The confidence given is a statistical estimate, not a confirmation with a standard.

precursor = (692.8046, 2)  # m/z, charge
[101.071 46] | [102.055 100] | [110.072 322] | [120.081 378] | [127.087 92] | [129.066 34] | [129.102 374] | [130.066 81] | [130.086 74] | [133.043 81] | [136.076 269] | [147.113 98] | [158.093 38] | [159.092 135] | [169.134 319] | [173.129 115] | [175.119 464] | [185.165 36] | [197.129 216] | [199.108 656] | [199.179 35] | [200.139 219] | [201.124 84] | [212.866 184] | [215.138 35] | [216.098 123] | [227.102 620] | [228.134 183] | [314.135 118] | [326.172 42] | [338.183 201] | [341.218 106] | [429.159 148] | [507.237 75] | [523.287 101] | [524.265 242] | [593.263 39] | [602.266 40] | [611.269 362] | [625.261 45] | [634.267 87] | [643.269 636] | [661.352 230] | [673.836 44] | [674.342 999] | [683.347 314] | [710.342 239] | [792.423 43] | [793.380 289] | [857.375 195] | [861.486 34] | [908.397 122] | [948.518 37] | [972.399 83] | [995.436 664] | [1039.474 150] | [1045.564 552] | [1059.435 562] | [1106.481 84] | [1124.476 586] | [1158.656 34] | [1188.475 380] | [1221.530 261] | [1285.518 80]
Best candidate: VPESDM[Oxidation]WWYR, probability 99%
Modifications: oxidation on M6; Molecular formula: C64H85N15O18S; Theoretical neutral mass: 1383.5918 Da; Share of listed intensity explained: 50%; Backbone bonds with an ion: 9 of 9; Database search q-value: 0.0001; Measured neutral mass: 1383.595 Da
Peak identities: 102.055 imm(E); 136.076 imm(Y); 158.093 y1-NH3; 159.092 imm(W); 169.134 a2; 175.119 y1; 197.129 b2; 314.135 int. PES; 326.172 b3; 338.183 y2; 429.159 int. PESD; 507.237 y3-NH3; 524.265 y3; 611.269 y9-CH4SO++; 634.267 y9-H2O++; 643.269 y9++; 710.342 y4; 793.380 y5-CH4SO; 857.375 y5; 972.399 y6; 995.436 y7-CH4SO; 1059.435 y7; 1124.476 y8-CH4SO; 1188.475 y8; 1221.530 y9-CH4SO; 1285.518 y9

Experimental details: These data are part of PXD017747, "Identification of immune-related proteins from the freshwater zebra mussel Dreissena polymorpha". Source species: Dreissena polymorpha. Proteolysis was carried out with trypsin. Instrument of acquisition: Q Exactive HF.